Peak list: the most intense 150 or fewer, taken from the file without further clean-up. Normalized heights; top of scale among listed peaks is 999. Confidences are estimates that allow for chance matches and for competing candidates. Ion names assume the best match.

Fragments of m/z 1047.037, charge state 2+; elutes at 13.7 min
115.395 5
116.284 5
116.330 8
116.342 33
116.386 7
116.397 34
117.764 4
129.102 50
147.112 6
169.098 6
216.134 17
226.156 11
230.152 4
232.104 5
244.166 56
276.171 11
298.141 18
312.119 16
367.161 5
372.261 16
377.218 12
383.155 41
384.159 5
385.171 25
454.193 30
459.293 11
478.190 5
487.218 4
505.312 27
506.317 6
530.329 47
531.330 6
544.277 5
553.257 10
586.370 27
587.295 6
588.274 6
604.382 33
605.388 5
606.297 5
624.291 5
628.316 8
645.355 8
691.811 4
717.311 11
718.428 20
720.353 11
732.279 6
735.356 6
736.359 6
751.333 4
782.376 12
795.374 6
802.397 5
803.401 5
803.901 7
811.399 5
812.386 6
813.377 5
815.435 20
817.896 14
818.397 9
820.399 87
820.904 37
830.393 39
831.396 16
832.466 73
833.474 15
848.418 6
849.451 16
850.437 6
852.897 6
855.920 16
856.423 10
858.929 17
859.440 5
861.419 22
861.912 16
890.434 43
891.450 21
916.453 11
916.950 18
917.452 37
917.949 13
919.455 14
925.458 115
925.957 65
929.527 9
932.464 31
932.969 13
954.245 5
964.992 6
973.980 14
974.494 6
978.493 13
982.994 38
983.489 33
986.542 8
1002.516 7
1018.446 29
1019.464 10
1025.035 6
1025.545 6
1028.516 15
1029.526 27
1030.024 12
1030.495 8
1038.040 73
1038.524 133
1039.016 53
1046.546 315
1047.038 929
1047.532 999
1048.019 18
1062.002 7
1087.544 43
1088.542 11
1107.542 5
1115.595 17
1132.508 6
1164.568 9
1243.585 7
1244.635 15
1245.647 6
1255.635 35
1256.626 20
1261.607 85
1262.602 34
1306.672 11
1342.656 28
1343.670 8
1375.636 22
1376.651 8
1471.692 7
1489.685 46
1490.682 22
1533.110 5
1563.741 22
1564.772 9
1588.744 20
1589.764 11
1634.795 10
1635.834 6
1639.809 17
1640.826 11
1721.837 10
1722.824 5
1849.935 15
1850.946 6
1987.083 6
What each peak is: y1-H2O at 129.10; y1 at 147.11; internal-SK at 216.13; y2-H2O at 226.16; b2 at 230.15; y2 at 244.17; internal-FK at 276.17; y3 at 372.26; b3 at 377.22; y4 at 459.29; b4 at 505.31; b4 M+1 at 506.32; y5 at 530.33; y5 M+1 at 531.33; b5-H2O at 586.37; b5 at 604.38; b5 M+1 at 605.39; y6 at 645.36; b6 at 718.43; y14-H2O^2 at 736.36; b14^2 at 782.38; b7-NH3 at 815.44; b15^2 at 817.90; b15^2 M+1 at 818.40; b7 at 832.47; b7 M+1 at 833.47; y8 at 849.45; b16-NH3^2 at 852.90; y16^2 at 858.93; b16^2 at 861.42; b17-H2O^2 at 916.45; b17-NH3^2 at 916.95; b17-NH3^2 M+1 at 917.45; b17-NH3^2 M+2 at 917.95; b17^2 at 925.46; b17^2 M+1 at 925.96; b8 at 929.53; y17^2 at 932.46; y17^2 M+1 at 932.97; b18-H2O^2 at 964.99; b18^2 at 973.98; y18-NH3^2 at 974.49; y9 at 978.49; y18^2 at 982.99; y18^2 M+1 at 983.49; b9 at 986.54; p-H2O^2 at 1038.04; p-NH3^2 at 1038.52; p^2 at 1047.04; p^2 M+1 at 1047.53; y10 at 1107.54; b10 at 1115.60; y11 at 1164.57; y12-H2O at 1243.59; b11 at 1244.64; b11 M+1 at 1245.65; y12 at 1261.61; y12 M+1 at 1262.60; y13 at 1375.64; y13 M+1 at 1376.65; y14-H2O at 1471.69; y14 at 1489.69; y14 M+1 at 1490.68; b14 at 1563.74; y15 at 1588.74; b15 at 1634.80; b16 at 1721.84; b17 at 1849.94; b17 M+1 at 1850.95
Sequences that fit:
* KTFKVNNPGEEGFDASKPK (confidence 0.99)
Formula: C93H145N25O30 | Theoretical neutral mass: 2092.0589 Da | From protein: Leucine--tRNA ligase (leuS, B2UM29) | Order taken from the database: G12-F13

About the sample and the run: Organism of origin: Akkermansia muciniphila ATCC BAA-835. Conditions of this sample: strain: MucT (ATCC BAA-835); material: cells; medium: basal medium; treatment: vehicle control; time: 21 h. Proteolysis: trypsin. Fragmentation: HCD; instrument: Orbitrap Exploris 480.